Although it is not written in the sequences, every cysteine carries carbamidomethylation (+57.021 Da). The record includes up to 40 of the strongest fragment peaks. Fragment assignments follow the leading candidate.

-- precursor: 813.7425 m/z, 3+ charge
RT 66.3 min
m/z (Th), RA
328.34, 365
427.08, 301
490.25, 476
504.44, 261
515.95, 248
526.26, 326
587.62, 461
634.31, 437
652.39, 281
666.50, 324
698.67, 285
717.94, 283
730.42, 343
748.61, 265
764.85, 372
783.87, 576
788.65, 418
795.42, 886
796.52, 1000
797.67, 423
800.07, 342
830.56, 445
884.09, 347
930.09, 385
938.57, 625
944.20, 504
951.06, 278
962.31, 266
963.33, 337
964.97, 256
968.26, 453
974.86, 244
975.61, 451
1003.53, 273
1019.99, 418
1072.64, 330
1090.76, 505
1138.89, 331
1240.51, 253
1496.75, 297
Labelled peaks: b13++ 748.61; b14-H2O++ 796.52; y8+ 830.56; y17++ 938.57; b9+ 962.31; b18-H2O++ 1003.53; y18++ 1019.99; b20++ 1090.76; b11+ 1240.51; b13+ 1496.75
Candidates:
1. EIASYPDGEFMQQILDVSGVLK (confidence 0.90)
Chemical formula: C109H171N25O36S
Mass error: +0.7 ppm
Backbone bonds with an ion: 7 of 21
Protein match: Uncharacterized protein (BN1708_006457, A0A0G4LF08)
Protein positions: 392-413
Species: Verticillium longisporum
Precursor neutral mass: 2438.206 Da

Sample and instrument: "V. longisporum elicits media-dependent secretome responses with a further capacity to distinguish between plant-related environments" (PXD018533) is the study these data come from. Species sampled: Verticillium longisporum. Sample conditions: strain: Vl43; material: culture supernatant (exoproteome); medium: simulated xylem medium; time: 4 days in test medium after 4 days pre-culture. The digest was prepared with trypsin. The spectra come from LTQ Orbitrap Velos, and fragmentation was by CID. Fragment tolerance: 0.5 m/z.